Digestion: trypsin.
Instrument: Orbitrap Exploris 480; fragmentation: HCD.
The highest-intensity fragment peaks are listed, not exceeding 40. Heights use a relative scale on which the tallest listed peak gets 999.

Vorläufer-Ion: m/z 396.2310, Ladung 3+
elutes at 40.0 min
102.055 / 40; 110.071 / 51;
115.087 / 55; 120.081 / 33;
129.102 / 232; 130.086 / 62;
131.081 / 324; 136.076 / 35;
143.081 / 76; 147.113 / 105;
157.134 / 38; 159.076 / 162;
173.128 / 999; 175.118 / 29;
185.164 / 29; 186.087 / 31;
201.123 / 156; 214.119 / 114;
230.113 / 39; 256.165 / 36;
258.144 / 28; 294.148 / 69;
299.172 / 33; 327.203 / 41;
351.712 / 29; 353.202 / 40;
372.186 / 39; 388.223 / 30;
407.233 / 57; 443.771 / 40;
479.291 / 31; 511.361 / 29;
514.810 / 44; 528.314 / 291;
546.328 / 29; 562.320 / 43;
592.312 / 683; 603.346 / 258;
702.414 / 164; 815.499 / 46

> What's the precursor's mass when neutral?
The calculation (m/z − 1.00728) × 3 returns 1185.671 Da.

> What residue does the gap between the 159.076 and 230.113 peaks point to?
The gap amounts to 71.037; the matching residue is alanine (A) at residue mass 71.037.

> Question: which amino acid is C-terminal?
Lysine [K].

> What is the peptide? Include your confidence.
SAAAALVGAEKAK, very high

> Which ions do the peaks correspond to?
mz,ion
147.113,y(1)
546.328,y(5)
603.346,y(6)
702.414,y(7)
351.712,y(7)^2
815.499,y(8)
443.771,y(9)^2
479.291,y(10)^2
514.810,y(11)^2
159.076,b(2)
230.113,b(3)
372.186,b(5)
129.102,y(1)-18
130.086,y(1)-17
201.123,y(2)-17
528.314,y(5)-18
131.081,a(2)
214.119,int(AAA)
256.165,int(AAL)
327.203,int(AAAL)
102.055,E immonium

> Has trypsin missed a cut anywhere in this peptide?
It contains 1, located after K11.

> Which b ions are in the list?
b2, b3 and b5.

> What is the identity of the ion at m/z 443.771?
mz=443.771; ion=y(9)^2; description=the last 9 residues (ALVGAEKAK), charge 2+

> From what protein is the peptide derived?
DUF1015 domain-containing protein (BT_1151, Q8A8L6, Bacteroides thetaiotaomicron), residues 215 to 227 (other genes whose proteins hold it: 15).